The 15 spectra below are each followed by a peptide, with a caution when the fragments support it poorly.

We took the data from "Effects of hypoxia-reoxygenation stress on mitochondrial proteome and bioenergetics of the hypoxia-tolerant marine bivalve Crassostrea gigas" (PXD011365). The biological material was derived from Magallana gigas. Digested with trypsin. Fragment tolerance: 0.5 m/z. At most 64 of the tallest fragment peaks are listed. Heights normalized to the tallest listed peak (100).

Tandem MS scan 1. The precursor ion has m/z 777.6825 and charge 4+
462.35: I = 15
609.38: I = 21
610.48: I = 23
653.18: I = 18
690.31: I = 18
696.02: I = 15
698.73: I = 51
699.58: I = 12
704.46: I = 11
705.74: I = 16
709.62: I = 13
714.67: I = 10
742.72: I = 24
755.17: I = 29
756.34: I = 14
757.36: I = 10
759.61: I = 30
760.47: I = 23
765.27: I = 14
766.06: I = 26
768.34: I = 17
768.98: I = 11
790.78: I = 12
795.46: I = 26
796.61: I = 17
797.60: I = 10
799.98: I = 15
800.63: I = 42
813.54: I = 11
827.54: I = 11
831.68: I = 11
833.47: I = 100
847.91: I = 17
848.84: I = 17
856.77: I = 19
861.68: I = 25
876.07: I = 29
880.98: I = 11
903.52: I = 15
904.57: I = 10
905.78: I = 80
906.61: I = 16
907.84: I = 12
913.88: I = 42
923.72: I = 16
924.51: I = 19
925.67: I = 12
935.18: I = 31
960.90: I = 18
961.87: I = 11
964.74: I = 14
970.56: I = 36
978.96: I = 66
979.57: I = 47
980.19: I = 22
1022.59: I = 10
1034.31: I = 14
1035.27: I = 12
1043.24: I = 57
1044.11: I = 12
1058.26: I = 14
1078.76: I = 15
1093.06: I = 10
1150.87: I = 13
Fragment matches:
- 759.61: y6
- 905.78: y16 2+
- 978.96: y17 2+
- 1043.24: y18 2+
- 833.47: y22 3+
- 913.88: y25 3+
- 610.48: b7
- 1022.59: b11
- 799.98: b16 2+
- 856.77: b17 2+ or y23 3+
Putative peptide: VVAVIGAVVDVQFDDALPQILNALEVKDR selected as M+1
Confidence in the match: uncertain, 40%
Lower-ranked matches: VVAVIGAVVDVQFDDALPQILN[Deamidated]ALEVKDR (outside chance, 25%); VVAVIGAVVDVQFDDALPQ[Deamidated]ILNALEVKDR (outside chance, 10%); VVAVIGAVVDVQ[Deamidated]FDDALPQILNALEVKDR (outside chance, 10%)

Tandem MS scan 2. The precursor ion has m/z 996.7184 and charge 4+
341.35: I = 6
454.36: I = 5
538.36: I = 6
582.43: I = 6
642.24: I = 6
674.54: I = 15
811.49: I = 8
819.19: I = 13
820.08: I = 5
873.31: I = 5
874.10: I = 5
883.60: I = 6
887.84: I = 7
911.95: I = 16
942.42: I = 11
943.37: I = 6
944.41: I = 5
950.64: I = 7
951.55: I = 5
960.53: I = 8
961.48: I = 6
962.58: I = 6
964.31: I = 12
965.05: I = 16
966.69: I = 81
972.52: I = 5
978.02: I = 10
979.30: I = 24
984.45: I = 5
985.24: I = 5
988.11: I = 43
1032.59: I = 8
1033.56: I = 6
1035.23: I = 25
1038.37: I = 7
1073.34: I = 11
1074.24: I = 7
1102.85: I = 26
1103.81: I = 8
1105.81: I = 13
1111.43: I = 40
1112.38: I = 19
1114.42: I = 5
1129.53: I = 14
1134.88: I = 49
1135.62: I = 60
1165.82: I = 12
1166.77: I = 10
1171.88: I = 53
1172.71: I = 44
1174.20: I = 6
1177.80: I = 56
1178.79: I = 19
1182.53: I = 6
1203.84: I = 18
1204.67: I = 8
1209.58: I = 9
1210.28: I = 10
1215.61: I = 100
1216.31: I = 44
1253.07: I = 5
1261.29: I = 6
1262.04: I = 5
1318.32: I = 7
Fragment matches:
- 942.42: y9
- 1105.81: y10
- 819.19: y15 2+
- 1102.85: y20 2+
- 1134.88: y31 3+
- 341.35: b4
- 454.36: b5
- 582.43: b6
- 984.45: b19 2+
- 1174.20: b22 2+
- 1318.32: b25 2+
- 943.37: y9 isotope
Putative peptide: LGGILQANDGNC[Carbamidomethyl]HLDSNGMYTDSSNKDYPSLSQIAVK selected as M+1
Confidence in the match: outside chance, 25%
Lower-ranked matches: LGGILQANDGNC[Carbamidomethyl]HLDSN[Deamidated]GMYTDSSNKDYPSLSQIAVK (outside chance, 25%); LGGILQANDGNC[Carbamidomethyl]HLDSNGMYTDSSN[Deamidated]KDYPSLSQIAVK (outside chance, 20%)

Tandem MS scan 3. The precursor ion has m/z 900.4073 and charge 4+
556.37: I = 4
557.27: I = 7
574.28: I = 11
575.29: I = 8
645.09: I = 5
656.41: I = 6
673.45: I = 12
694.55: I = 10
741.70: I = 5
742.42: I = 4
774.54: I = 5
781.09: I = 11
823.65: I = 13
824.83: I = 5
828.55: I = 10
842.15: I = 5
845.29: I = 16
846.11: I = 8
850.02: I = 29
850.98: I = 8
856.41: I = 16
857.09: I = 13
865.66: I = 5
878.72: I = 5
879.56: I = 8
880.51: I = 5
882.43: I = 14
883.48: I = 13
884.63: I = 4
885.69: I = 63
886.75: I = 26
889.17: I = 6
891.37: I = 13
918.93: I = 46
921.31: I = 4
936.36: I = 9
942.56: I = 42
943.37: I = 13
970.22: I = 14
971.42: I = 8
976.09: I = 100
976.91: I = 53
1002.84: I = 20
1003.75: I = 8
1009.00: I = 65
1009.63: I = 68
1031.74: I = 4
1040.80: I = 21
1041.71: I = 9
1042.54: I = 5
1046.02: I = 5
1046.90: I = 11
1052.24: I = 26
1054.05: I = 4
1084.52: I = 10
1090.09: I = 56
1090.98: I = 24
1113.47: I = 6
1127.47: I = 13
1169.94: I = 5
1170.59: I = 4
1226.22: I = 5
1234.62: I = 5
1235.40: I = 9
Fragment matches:
- 856.41: y15 2+
- 1040.80: y19 2+
- 694.55: y19 3+
- 1084.52: y20 2+
- 1170.59: y22 2+
- 1235.40: y23 2+
- 918.93: y26 3+
- 942.56: y27 3+
- 976.09: y28 3+
- 1009.63: y29 3+
- 1052.24: y30 3+
- 574.28: b5
- 845.29: b8
- 557.27: b5-NH3
- 846.11: b8 isotope
Putative peptide: DSQNEVTAVSVEDGSPSQGHTQ[Deamidated]GHTETPEPVYSK
Confidence in the match: outside chance, 30%
Lower-ranked matches: DSQNEVTAVSVEDGSPSQGHTQGHTETPEPVYSK selected as M+1 (outside chance, 15%); DSQNEVTAVSVEDGSPSQ[Deamidated]GHTQGHTETPEPVYSK (outside chance, 15%)

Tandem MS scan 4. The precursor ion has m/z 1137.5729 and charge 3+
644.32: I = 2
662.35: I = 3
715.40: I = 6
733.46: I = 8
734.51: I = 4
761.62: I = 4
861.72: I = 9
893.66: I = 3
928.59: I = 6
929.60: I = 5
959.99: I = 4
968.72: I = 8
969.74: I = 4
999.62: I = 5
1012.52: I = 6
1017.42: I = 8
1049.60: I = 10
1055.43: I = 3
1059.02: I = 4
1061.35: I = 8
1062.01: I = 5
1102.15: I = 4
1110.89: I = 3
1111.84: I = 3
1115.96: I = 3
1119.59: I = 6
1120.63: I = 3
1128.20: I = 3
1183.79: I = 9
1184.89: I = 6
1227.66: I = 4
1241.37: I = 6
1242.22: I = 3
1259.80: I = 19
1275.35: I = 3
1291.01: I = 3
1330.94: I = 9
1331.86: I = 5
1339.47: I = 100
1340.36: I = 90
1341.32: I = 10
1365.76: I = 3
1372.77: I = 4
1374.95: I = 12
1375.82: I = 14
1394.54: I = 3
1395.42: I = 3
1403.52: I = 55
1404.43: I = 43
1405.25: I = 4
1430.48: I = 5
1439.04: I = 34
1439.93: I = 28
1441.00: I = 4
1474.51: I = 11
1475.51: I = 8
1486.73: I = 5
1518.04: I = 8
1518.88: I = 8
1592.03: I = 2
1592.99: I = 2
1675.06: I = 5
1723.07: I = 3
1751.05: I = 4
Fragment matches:
- 928.59: y8
- 761.62: y14 2+
- 861.72: y16 2+
- 968.72: y18 2+
- 1183.79: y21 2+
- 1339.47: y24 2+
- 1374.95: y25 2+
- 1403.52: y26 2+
- 1439.04: y27 2+
- 1518.04: y29 2+
- 1061.35: y30 3+
- 662.35: b7
- 733.46: b8
- 644.32: b7-H2O
- 715.40: b8-H2O
- 1017.42: y19-H2O 2+ or y19-NH3 2+
- 1474.51: y28 2+ or b14
- 734.51: b8 isotope
Putative peptide: DIFSAAGAPVDWEDVDVTPVKGPDGNFRLPPK selected as M+1
Confidence in the match: uncertain, 40%
Lower-ranked matches: DIFSAAGAPVDWEDVDVTPVKGPDGN[Deamidated]FRLPPK (outside chance, 15%)
Deamidation and a 13C precursor both add about 1 Da.

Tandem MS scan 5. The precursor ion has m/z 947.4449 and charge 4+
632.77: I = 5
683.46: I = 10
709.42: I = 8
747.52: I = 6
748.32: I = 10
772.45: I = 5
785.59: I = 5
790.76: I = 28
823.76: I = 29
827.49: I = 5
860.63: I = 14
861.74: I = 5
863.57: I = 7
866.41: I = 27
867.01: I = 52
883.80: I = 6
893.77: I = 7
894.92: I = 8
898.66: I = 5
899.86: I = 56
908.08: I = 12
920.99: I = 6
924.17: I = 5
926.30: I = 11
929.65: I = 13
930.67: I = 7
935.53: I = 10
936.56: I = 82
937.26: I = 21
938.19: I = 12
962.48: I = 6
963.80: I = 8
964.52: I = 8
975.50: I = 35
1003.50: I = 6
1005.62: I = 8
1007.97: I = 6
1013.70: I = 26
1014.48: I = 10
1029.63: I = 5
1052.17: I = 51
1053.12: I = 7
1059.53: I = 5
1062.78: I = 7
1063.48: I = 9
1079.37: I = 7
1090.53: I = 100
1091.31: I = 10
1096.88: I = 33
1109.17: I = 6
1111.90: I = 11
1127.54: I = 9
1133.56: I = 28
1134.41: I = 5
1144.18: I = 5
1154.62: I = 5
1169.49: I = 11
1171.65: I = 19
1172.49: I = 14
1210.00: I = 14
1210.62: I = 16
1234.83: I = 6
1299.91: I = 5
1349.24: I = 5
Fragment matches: none made
Putative peptide: not identified

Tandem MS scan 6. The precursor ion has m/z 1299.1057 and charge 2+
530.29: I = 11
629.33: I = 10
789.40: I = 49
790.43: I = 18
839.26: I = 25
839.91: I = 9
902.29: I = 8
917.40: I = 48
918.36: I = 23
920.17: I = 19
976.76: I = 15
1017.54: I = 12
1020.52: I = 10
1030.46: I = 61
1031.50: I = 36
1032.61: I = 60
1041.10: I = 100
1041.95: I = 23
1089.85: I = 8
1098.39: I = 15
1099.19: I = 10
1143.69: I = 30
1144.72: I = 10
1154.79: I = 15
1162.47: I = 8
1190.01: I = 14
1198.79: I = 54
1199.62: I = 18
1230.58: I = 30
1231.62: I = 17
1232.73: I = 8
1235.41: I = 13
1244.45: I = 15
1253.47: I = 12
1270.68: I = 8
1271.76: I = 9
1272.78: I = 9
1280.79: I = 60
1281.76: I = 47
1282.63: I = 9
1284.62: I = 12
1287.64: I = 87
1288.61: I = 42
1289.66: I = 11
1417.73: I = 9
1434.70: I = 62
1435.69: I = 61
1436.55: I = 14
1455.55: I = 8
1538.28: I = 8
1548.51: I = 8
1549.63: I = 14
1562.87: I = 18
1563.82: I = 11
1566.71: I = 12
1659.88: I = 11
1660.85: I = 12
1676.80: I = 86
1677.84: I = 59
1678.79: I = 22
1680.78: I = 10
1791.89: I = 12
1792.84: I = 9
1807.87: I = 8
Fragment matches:
- 530.29: y5
- 629.33: y6
- 789.40: y7
- 917.40: y8
- 1030.46: y9
- 1143.69: y10
- 1230.58: y11
- 1287.64: y12
- 1434.70: y13
- 1562.87: y14
- 1676.80: y15
- 1791.89: y16
- 1041.10: y18 2+
- 1198.79: y21 2+
- 920.17: b8
- 1162.47: b10
- 1566.71: b14
- 1807.87: b16
- 902.29: b8-H2O
- 1548.51: b14-H2O
- 1549.63: b14-NH3
- 1098.39: y19 2+ or b19 2+
- 790.43: y7 isotope
- 918.36: y8 isotope
- 1031.50: y9 isotope
- 1144.72: y10 isotope
- 1231.62: y11 isotope
- 1288.61: y12 isotope
- 1435.69: y13 isotope
- 1563.82: y14 isotope
- 1677.84: y15 isotope
- 1792.84: y16 isotope
Putative peptide: AESIDEC[Carbamidomethyl]DNKFGSILQC[Carbamidomethyl]VQAGVR selected as M+1
Confidence in the match: probable, 90%

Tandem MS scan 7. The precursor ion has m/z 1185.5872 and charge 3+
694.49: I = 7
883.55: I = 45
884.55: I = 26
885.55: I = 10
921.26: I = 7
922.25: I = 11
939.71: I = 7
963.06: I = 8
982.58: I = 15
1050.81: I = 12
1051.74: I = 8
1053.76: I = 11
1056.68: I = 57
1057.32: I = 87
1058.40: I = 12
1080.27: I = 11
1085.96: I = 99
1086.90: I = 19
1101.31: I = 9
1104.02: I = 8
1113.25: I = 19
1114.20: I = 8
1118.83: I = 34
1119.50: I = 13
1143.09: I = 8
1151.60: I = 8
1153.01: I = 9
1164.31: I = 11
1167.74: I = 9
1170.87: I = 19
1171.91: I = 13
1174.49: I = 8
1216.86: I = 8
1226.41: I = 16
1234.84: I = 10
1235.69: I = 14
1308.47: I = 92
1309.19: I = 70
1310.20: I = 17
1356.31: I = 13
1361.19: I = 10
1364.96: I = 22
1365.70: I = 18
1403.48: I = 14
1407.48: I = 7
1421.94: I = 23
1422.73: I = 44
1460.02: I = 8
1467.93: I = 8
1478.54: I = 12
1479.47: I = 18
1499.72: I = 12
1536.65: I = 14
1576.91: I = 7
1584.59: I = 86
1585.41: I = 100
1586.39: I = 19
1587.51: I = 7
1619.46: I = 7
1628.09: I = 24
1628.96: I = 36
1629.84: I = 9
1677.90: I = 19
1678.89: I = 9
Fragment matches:
- 883.55: y8
- 1216.86: y11
- 1677.90: y16
- 1113.25: y21 2+
- 1170.87: y22 2+
- 1234.84: y23 2+
- 1308.47: y24 2+
- 1364.96: y25 2+
- 1421.94: y26 2+
- 1478.54: y27 2+
- 1584.59: y29 2+
- 1056.68: y29 3+
- 1628.09: y30 2+
- 1085.96: y30 3+
- 939.71: b9
- 1119.50: b21 2+
- 694.49: b7-H2O
- 1499.72: b14-H2O
- 982.58: y9 or b18 2+
- 1053.76: y10 or y20-H2O 2+
- 884.55: y8 isotope
- 1678.89: y16 isotope
Putative peptide: VTVSPDLNIFQDTSDDESTATTYAVPELKPTAK selected as M+1
Confidence in the match: favoured, 70%
Lower-ranked matches: VTVSPDLNIFQ[Deamidated]DTSDDESTATTYAVPELKPTAK (outside chance, 10%)
Deamidation and a 13C precursor both add about 1 Da.

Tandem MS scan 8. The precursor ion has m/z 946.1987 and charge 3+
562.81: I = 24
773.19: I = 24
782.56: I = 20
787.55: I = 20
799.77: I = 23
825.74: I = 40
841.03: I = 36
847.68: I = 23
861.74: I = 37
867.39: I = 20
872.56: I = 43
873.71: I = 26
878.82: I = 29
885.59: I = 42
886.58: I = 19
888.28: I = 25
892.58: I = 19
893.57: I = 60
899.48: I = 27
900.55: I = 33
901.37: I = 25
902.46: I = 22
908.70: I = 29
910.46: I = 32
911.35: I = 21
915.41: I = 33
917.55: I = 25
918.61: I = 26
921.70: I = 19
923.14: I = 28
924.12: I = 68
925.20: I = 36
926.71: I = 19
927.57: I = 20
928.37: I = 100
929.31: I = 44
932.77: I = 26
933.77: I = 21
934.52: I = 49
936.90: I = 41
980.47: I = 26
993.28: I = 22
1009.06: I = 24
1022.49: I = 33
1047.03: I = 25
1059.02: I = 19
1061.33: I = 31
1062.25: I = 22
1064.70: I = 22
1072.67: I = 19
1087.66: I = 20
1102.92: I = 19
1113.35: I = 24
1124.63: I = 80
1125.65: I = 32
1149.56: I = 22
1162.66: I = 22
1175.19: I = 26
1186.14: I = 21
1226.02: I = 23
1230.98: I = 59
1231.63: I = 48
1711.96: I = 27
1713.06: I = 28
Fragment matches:
- 899.48: y8
- 1124.63: y10
- 562.81: y10 2+
- 1113.35: y20 2+
- 1149.56: y21 2+
- 1022.49: b11
- 799.77: b16 2+
- 1711.96: b17
- 1230.98: b24 2+
- 1125.65: y10 isotope
- 1713.06: b17 isotope
Putative peptide: VVAVIGAVVDVQFDDALPQILNALEVK selected as M+1
Confidence in the match: outside chance, 25%
Lower-ranked matches: VVAVIGAVVDVQFDDALPQILN[Deamidated]ALEVK (outside chance, 15%); VVAVIGAVVDVQ[Deamidated]FDDALPQILNALEVK (outside chance, 5%)

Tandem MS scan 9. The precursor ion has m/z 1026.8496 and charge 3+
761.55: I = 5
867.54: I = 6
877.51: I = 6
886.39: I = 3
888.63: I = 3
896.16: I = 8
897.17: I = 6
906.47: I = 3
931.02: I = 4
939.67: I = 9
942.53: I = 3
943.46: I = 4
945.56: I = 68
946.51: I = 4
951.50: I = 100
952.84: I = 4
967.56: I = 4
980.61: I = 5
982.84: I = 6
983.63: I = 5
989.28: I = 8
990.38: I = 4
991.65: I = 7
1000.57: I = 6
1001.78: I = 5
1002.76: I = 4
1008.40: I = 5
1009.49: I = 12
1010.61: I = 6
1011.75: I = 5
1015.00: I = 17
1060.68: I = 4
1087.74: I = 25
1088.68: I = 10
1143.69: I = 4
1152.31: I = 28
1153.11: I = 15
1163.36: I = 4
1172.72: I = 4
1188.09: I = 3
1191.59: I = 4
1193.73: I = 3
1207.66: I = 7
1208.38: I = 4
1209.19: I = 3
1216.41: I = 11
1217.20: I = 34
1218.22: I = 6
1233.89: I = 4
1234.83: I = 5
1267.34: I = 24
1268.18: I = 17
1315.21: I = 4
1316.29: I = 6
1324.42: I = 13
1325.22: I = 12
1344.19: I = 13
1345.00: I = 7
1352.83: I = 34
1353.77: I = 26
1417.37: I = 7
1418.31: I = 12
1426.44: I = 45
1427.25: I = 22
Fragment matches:
- 761.55: y7
- 1087.74: y19 2+
- 1152.31: y20 2+
- 1216.41: y21 2+
- 1267.34: y22 2+
- 1324.42: y23 2+
- 1352.83: y24 2+
- 1426.44: y25 2+
- 951.50: y25 3+
- 886.39: b8-H2O
- 943.46: b9-H2O
Putative peptide: LLFGNTEEGDLLELFTDFFDTTIGNKK selected as M+1
Confidence in the match: favoured, 75%
Lower-ranked matches: LLFGNTEEGDLLELFTDFFDTTIGN[Deamidated]KK (outside chance, 15%)
Deamidation and a 13C precursor both add about 1 Da.

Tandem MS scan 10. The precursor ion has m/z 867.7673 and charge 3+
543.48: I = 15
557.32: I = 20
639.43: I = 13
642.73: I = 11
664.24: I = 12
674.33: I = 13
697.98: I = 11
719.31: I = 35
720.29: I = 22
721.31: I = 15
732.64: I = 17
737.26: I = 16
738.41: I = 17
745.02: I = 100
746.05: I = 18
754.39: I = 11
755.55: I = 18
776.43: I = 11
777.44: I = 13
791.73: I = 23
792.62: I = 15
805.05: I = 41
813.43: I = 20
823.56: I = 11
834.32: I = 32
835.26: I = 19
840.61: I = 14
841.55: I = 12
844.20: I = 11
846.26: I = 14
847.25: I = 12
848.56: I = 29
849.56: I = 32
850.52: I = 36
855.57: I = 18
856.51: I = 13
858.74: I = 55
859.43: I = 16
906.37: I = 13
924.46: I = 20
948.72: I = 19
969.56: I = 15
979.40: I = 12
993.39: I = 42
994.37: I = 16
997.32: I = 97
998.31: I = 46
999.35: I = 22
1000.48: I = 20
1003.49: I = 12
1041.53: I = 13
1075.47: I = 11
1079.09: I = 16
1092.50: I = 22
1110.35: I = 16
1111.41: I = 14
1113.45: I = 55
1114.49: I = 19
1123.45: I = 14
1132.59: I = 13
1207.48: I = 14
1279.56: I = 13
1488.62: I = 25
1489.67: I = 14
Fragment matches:
- 664.24: y6
- 777.44: y7
- 906.37: y8
- 993.39: y9
- 1092.50: y10
- 1207.48: y11
- 1488.62: y14
- 745.02: y14 2+
- 858.74: y16 2+
- 1123.45: y21 2+
- 1113.45: b10
- 697.98: b13 2+
- 755.55: b14 2+
- 805.05: b15 2+
- 848.56: b16 2+
- 969.56: b18 2+
- 557.32: b10 2+ or a5
- 1075.47: y10-NH3 or b20-H2O 2+
- 994.37: y9 isotope
- 1114.49: b10 isotope
- 1489.67: y14 isotope
Putative peptide: LRSDLEN[Deamidated]GNIPIADVSEIETETGK
Confidence in the match: favoured, 65%
Lower-ranked matches: LRSDLENGN[Deamidated]IPIADVSEIETETGK (outside chance, 10%)
The site of the modification is ambiguous.

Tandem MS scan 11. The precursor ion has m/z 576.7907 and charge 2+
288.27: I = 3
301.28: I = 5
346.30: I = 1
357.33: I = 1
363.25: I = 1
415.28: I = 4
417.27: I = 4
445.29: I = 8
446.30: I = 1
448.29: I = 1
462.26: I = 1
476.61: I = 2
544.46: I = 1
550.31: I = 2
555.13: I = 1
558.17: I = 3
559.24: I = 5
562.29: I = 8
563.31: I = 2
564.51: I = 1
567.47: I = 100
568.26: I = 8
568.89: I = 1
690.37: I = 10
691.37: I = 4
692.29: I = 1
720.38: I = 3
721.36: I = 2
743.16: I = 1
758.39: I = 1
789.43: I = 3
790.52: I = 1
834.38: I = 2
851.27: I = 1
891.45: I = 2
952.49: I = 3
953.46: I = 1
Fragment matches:
- 301.28: y3
- 415.28: y4
- 690.37: y6
- 789.43: y7
- 952.49: y8
- 445.29: b4-NH3
- 720.38: b6-NH3
- 567.47: precursor-H2O 2+
- 446.30: b4-NH3 isotope
- 691.37: y6 isotope
- 721.36: b6-NH3 isotope
- 790.52: y7 isotope
- 953.46: y8 isotope
Putative peptide: QAYVQFNPGK selected as M+1
Confidence in the match: favoured, 80%

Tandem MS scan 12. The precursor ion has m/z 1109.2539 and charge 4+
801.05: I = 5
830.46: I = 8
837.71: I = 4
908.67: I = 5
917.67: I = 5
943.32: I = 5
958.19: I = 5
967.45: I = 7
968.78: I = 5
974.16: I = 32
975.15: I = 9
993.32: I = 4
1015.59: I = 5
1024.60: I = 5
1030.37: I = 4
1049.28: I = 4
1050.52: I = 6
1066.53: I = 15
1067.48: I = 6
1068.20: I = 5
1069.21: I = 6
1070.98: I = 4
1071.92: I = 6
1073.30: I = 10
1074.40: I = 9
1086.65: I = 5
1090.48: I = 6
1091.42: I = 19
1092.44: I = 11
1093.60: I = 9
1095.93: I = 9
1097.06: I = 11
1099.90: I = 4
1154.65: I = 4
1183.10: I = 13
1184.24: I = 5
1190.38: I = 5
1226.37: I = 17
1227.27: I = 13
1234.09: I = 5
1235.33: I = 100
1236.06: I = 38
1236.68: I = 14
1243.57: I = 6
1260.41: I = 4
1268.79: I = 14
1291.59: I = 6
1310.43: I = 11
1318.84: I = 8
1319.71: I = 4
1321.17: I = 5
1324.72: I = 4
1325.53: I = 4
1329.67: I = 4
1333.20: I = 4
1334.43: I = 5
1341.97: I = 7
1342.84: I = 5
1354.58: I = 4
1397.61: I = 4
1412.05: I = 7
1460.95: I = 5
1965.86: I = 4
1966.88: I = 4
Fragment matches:
- 830.46: y8
- 1073.30: y19 2+
- 1235.33: y22 2+
- 1291.59: y23 2+
- 967.45: b8
- 1066.53: b9
- 1324.72: b24 2+
- 974.16: b18-H2O 2+
- 1226.37: y22-H2O 2+ or y22-NH3 2+
- 1067.48: b9 isotope
Putative peptide: ADLPDYYEVSLGGQELTIPNLTEEDAGPYEC[Carbamidomethyl]YGTNTQGPR selected as M+1
Confidence in the match: outside chance, 25%
Lower-ranked matches: ADLPDYYEVSLGGQ[Deamidated]ELTIPNLTEEDAGPYEC[Carbamidomethyl]YGTNTQGPR (outside chance, 20%); ADLPDYYEVSLGGQELTIPN[Deamidated]LTEEDAGPYEC[Carbamidomethyl]YGTNTQGPR (outside chance, 10%)
Deamidation and a 13C precursor both add about 1 Da.

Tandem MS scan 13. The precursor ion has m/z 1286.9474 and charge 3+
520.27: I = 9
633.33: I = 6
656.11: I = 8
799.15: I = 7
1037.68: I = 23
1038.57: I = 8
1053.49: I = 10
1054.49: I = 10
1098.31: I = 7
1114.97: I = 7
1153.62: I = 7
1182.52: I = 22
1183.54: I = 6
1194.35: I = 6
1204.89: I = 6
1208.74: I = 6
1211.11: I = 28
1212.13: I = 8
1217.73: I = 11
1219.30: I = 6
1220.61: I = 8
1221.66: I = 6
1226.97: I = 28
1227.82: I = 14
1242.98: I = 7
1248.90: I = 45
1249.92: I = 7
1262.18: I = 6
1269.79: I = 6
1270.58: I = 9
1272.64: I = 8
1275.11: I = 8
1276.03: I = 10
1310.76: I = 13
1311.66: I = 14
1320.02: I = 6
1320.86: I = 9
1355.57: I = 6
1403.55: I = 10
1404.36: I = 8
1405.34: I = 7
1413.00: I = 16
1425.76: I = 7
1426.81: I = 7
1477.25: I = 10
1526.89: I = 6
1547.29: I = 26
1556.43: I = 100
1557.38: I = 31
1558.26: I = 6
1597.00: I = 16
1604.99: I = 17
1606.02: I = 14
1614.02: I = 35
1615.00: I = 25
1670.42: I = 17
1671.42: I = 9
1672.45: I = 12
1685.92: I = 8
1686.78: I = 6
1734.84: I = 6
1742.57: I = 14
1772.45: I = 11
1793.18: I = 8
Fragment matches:
- 1053.49: y10
- 1182.52: y11
- 1310.76: y12
- 656.11: y12 2+
- 1425.76: y13
- 1098.31: y20 2+
- 1226.97: y22 2+
- 1320.02: y24 2+
- 1355.57: y25 2+
- 1413.00: y26 2+
- 1477.25: y27 2+
- 1556.43: y29 2+
- 1614.02: y30 2+
- 1670.42: y31 2+
- 1772.45: y33 2+
- 1211.11: y34 3+
- 1248.90: y35 3+
- 520.27: b5
- 633.33: b6
- 1220.61: b12
- 1217.73: b23 2+
- 1275.11: b24 2+
- 1403.55: b26 2+
- 1685.92: b32 2+
- 1742.57: b33 2+
- 1153.62: y21-H2O 2+
- 1547.29: y29-H2O 2+
- 1208.74: b23-H2O 2+
- 1276.03: y23-NH3 2+ or y23-H2O 2+
- 1183.54: y11 isotope
- 1221.66: b12 isotope
- 1426.81: y13 isotope
Putative peptide: DLSGFIDGTENAADEESRQN[Deamidated]IAVDKETGGSYVITQK
Confidence in the match: uncertain, 45%
Lower-ranked matches: DLSGFIDGTENAADEESRQ[Deamidated]NIAVDKETGGSYVITQK (outside chance, 30%)
The site of the modification is ambiguous.

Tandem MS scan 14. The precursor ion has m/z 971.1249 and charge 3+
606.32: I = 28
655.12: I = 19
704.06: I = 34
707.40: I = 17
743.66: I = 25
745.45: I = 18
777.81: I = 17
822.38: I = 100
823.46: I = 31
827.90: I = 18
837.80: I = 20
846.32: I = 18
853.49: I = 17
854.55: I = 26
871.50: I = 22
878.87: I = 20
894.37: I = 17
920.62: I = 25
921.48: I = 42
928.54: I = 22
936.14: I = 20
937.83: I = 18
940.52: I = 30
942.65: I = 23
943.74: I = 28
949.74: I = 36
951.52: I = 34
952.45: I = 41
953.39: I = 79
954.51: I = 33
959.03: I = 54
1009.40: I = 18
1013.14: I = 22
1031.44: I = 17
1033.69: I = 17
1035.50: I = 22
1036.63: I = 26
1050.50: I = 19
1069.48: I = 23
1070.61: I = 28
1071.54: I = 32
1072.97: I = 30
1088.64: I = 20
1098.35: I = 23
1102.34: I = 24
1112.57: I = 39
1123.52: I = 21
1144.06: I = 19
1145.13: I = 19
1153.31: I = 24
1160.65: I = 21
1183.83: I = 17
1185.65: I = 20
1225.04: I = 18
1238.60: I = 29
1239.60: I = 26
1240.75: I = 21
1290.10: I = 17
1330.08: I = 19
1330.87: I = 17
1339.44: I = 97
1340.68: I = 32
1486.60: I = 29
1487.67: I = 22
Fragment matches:
- 606.32: y6
- 707.40: y7
- 822.38: y8
- 921.48: y9
- 1123.52: y11
- 1238.60: y12
- 1486.60: y14
- 1160.65: b10
- 894.37: b15 2+
- 1153.31: b20 2+
- 1225.04: b22 2+
- 1339.44: b24 2+
- 827.90: b14-H2O 2+
- 1144.06: b20-H2O 2+
- 1330.08: b24-H2O 2+
- 823.46: y8 isotope
- 1239.60: y12 isotope
- 1487.67: y14 isotope
Putative peptide: VKNEM[Oxidation]LTSLQTYFTDDSVDTGSEVSK selected as M+1
Confidence in the match: probable, 85%

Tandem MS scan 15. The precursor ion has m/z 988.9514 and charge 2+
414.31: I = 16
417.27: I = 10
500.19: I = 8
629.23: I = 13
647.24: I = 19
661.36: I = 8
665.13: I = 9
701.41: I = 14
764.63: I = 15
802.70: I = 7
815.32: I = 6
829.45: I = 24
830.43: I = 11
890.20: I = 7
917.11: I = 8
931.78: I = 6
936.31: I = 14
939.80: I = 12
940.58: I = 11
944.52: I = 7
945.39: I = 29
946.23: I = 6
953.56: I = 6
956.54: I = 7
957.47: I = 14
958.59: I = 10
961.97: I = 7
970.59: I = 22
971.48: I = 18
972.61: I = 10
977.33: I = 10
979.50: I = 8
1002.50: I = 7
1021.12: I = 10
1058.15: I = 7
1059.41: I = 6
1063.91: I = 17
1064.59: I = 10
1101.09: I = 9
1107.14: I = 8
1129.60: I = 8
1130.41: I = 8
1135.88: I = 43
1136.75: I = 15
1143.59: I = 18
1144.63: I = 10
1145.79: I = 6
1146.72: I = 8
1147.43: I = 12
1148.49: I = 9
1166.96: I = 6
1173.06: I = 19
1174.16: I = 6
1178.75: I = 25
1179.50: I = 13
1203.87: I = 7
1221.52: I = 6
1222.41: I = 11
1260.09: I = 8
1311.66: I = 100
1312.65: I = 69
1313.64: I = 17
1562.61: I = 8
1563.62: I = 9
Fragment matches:
- 414.31: y4
- 701.41: y7
- 829.45: y9
- 957.47: y10
- 1143.59: y11
- 1311.66: y13
- 665.13: b6
- 1147.43: b10
- 1562.61: b15
- 647.24: b6-H2O
- 815.32: b8-H2O
- 1129.60: b10-H2O
- 1130.41: b10-NH3
- 979.50: precursor-H2O 2+
- 830.43: y9 isotope
- 958.59: y10 isotope
- 1144.63: y11 isotope
- 1148.49: b10 isotope
- 1312.65: y13 isotope
- 1563.62: b15 isotope
Putative peptide: ESAM[Oxidation]TEPAWQGAGTEPGLK selected as M+1
Confidence in the match: probable, 85%